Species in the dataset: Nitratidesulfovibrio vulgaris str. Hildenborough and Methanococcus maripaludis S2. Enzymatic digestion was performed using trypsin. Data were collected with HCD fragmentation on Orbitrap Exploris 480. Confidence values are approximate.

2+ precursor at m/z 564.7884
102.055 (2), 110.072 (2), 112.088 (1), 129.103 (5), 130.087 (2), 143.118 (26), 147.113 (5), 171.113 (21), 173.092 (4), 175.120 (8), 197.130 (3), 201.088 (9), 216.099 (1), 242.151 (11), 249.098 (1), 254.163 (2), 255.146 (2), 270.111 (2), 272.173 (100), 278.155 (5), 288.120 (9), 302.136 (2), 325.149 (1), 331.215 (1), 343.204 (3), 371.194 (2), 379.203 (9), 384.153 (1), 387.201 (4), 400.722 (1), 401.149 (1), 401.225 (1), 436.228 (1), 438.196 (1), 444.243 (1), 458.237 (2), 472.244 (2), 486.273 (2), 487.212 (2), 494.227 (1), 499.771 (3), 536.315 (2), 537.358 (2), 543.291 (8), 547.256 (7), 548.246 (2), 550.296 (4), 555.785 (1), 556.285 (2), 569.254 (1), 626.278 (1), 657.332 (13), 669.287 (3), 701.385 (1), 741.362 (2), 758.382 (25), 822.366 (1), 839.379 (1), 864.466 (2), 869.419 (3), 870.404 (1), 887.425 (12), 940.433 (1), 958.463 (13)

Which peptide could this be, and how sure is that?
GLAETNGVDPR - very high

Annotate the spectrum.
175.120 y1, 272.173 y2, 387.201 y3, 486.273 y4, 543.291 y5, 657.332 y6, 758.382 y7, 887.425 y8, 958.463 y9, 171.113 b2, 242.151 b3, 371.194 b4, 472.244 b5, 254.163 y2-18, 255.146 y2-17, 741.362 y7-17, 869.419 y8-18, 870.404 y8-17, 569.254 b6-17, 626.278 b7-17, 143.118 a2, 555.785 precursor-18^2, 173.092 internal-AE-28, 201.088 internal-AE, 216.099 internal-TN, 302.136 internal-AET, 102.055 imm(E), 112.088 imm(R-17)